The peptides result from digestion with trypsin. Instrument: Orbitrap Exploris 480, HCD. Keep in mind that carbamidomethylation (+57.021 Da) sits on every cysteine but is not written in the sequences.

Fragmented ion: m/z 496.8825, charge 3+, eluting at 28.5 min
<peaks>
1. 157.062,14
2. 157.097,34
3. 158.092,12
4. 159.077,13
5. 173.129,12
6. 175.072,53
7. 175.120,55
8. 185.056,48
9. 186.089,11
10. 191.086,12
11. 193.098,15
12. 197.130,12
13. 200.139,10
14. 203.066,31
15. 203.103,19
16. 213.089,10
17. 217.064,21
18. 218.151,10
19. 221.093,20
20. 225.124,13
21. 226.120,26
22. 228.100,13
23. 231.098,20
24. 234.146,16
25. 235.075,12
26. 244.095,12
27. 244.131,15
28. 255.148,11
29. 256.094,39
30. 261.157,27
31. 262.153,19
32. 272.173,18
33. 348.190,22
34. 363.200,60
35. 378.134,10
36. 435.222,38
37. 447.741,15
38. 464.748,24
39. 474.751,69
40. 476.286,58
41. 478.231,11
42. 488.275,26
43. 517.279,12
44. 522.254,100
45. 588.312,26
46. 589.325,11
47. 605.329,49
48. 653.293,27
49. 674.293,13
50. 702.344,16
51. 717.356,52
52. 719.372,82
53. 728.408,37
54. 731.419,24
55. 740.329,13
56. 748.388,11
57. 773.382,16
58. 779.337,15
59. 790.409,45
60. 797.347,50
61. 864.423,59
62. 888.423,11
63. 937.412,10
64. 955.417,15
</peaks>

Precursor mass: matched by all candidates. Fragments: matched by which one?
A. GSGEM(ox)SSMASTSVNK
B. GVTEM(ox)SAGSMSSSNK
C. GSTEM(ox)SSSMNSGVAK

B: GVTEM(ox)SAGSMSSSNK. Number of matched b and y ions: 1 for A, 9 for B and 1 for C.

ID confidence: 99%
Explained peaks: 157.097 b2, 244.131 y2-NH3, 261.157 y2, 348.190 y3, 378.134 internal TEM(ox), 435.222 y4, 522.254 y5, 653.293 y6, 740.329 y7, 779.337 y8-H2O, 797.347 y8, 937.412 y10-H2O, 955.417 y10